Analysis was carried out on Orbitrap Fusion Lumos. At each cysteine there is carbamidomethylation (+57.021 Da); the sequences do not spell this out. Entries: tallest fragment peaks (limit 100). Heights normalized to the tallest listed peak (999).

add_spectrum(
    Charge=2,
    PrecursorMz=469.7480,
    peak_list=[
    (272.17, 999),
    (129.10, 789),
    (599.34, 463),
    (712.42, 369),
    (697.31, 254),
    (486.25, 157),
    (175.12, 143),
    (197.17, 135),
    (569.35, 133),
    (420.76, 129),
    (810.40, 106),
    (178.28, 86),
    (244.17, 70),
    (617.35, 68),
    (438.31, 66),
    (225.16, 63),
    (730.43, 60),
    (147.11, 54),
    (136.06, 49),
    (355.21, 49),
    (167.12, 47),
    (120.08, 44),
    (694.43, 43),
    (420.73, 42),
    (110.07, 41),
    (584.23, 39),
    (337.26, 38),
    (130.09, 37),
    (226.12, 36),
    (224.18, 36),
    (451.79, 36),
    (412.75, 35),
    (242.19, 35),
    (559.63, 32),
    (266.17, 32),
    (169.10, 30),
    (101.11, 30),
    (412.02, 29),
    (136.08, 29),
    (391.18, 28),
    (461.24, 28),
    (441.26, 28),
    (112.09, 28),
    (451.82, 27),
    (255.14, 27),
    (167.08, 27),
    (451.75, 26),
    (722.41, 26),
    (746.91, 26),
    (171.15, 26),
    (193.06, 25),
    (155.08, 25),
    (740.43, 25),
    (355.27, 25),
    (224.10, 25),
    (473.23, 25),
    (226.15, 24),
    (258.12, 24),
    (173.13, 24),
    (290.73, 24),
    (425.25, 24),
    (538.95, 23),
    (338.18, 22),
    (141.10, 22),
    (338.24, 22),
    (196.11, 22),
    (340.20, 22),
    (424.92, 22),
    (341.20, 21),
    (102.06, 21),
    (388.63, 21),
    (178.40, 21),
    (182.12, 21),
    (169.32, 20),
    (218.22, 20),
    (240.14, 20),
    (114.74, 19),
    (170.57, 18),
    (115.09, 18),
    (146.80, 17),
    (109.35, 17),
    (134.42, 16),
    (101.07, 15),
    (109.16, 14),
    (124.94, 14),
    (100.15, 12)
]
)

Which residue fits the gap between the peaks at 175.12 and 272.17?
The spacing comes out at 97.05. That corresponds to proline (P), residue mass 97.05.

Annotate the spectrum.
175.12 y1 +R
272.17 y2 +P
584.23 y4 +MT[Phospho]
697.31 y5 +L
810.40 y6 +L
242.19 b2 +KL
355.27 b3 +L
255.14 y2-NH3
355.21 y3-H3PO4
486.25 y4-H3PO4
599.34 y5-H3PO4
712.42 y6-H3PO4
224.18 b2-H2O
225.16 b2-NH3
337.26 b3-H2O
338.24 b3-NH3
569.35 b5-H3PO4
101.11 a1
420.76 prec-H3PO4++
461.24 prec-NH3++
112.09 immonium R-NH3

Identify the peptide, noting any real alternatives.
KLLMT[Phospho]PR
Confidence: firm, 99%

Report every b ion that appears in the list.
b2 and b3.

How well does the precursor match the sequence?
m/z (calc) = 469.7483; error = -0.6 ppm.

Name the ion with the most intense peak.
Ion: y2. m/z: 272.17. Corresponds to the last 2 residues (PR), charge 1+.